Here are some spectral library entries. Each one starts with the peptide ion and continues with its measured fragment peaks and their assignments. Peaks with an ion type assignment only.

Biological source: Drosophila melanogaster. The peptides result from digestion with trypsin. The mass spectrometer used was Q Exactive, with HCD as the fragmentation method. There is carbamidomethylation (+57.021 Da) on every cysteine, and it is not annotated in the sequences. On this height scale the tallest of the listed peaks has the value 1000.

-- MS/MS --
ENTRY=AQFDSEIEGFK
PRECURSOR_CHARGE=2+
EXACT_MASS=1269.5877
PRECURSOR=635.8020
# m/z;intensité;attribution
102.055;264;imm(E)
120.081;1000;imm(F)
129.102;654;y1-H2O
130.086;313;y1-NH3
147.113;317;y1
183.077;614;b2-NH3
200.103;876;b2
217.082;224;internal SE
294.179;196;y2
351.204;573;y3
462.238;203;y4-H2O
479.175;260;internal FDSE
480.248;322;y4
809.404;201;y7
924.443;186;y8
1071.515;209;y9
Assignment confidence: 99%